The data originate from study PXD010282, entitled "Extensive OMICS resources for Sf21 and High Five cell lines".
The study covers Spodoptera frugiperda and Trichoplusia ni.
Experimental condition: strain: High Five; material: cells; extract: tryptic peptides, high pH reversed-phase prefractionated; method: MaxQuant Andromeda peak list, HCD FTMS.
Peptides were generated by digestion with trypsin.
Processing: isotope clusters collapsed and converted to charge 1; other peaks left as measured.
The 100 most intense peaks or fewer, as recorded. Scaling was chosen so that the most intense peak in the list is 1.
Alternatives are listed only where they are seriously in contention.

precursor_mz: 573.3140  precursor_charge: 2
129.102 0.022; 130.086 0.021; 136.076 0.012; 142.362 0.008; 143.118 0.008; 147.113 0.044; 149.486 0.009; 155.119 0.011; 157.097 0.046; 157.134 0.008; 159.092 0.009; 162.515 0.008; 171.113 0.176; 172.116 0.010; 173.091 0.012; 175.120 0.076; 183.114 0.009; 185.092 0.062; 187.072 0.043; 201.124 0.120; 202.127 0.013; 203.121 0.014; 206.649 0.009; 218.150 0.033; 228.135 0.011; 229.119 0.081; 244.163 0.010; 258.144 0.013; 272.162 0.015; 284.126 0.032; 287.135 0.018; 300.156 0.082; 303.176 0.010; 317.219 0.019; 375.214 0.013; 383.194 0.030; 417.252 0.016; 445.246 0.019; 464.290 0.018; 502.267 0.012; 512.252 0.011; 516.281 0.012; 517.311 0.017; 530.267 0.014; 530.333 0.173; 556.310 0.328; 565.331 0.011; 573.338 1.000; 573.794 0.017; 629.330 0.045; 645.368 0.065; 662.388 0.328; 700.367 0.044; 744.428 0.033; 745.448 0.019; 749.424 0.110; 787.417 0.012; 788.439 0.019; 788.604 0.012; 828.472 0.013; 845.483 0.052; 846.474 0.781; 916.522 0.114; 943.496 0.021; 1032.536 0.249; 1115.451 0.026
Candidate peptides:
* IGEPSPTFVAK, 99%
Mods: none
Bonds covered: 10 of 10
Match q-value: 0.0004
Protein's organism: Trichoplusia ni
Residues the ladder does not order: none
Interpreted peaks:
m/z 846.474: y8
m/z 662.388: y6
m/z 1032.536: y10
m/z 171.113: b2
m/z 201.124: y2-NH3
m/z 749.424: y7
m/z 300.156: b3
m/z 645.368: y6-NH3
m/z 185.092: PS internal
m/z 157.097: PS-CO internal
m/z 629.330: PSPTFV internal
m/z 147.113: y1
m/z 187.072: GE internal
m/z 218.150: y2
m/z 284.126: GEP internal
m/z 383.194: PSPT internal
m/z 129.102: y1-H2O
m/z 130.086: y1-NH3
m/z 445.246: PTFV internal
m/z 317.219: y3
m/z 464.290: y4
m/z 272.162: a3
m/z 828.472: y8-H2O
m/z 202.127: y2-NH3 13C
m/z 375.214: y7++
m/z 516.281: PTFVA internal
m/z 565.331: y5
m/z 172.116: b2 13C
m/z 143.118: a2